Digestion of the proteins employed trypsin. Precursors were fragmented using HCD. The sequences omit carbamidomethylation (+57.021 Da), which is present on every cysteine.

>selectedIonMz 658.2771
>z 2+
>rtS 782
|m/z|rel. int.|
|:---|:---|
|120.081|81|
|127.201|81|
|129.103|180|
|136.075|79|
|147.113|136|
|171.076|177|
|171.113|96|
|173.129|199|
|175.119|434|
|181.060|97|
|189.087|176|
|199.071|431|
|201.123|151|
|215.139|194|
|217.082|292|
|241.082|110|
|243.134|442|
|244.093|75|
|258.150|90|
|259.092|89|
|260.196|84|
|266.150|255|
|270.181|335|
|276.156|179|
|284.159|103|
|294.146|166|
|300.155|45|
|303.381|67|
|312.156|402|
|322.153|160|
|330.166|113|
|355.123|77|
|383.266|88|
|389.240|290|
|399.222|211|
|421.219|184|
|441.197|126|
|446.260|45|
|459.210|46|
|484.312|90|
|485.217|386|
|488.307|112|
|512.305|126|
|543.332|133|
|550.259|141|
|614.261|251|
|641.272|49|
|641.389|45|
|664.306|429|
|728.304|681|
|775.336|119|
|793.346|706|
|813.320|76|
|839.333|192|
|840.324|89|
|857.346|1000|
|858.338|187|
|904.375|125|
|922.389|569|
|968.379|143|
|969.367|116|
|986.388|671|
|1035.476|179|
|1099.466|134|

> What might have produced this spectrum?
ESLEENEYM[Oxidation]R (confidence 0.99)

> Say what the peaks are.
136.08: imm. Y
173.13: internal-SL-CO
175.12: y(1)
189.09: a(2)
199.07: b(2)-H2O
201.12: internal-SL
215.14: internal-LE-CO
217.08: b(2)
241.08: internal-EE-H2O
243.13: internal-LE
244.09: internal-EN
259.09: internal-EE
312.16: b(3)-H2O
322.15: y(2)
330.17: b(3)
421.22: y(3)-CH4SO
441.20: b(4)-H2O
459.21: b(4)
485.22: y(3)
550.26: y(4)-CH4SO
614.26: y(4)
664.31: y(5)-CH4SO
728.30: y(5)
793.35: y(6)-CH4SO
813.32: b(7)-H2O
839.33: y(6)-H2O
840.32: y(6)-NH3
857.35: y(6)
922.39: y(7)-CH4SO
968.38: y(7)-H2O
969.37: y(7)-NH3
986.39: y(7)
1035.48: y(8)-CH4SO
1099.47: y(8)

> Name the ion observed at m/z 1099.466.
m/z 1099.466 represents y(8), namely the last 8 residues (LEENEYMR), charge 1+.

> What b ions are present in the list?
b2, b3 and b4.

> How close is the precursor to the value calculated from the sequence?
The deviation from the calculated m/z of 658.2772 is -0.1 ppm.

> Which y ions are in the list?
y1, y2, y3, y4, y5, y6, y7 and y8.